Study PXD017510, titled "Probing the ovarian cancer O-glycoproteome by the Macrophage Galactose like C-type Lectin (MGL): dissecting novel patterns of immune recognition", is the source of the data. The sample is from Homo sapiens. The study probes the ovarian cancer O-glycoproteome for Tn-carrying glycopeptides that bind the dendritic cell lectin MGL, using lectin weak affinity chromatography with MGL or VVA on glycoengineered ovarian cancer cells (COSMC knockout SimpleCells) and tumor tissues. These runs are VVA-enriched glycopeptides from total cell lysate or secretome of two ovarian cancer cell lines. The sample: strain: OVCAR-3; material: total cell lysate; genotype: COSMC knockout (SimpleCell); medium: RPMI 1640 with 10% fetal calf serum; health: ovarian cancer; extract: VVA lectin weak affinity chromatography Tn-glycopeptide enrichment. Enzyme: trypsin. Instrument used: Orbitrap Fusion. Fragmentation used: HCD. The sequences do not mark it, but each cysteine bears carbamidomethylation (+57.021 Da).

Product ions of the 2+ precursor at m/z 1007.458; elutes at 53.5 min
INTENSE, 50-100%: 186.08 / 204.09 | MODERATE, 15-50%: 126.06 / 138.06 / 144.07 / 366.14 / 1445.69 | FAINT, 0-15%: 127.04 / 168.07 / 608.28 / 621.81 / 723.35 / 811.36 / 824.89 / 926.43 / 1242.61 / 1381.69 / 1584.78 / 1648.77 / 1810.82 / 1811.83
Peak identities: none made
ID: not identified
Observed mass: 2012.901 Da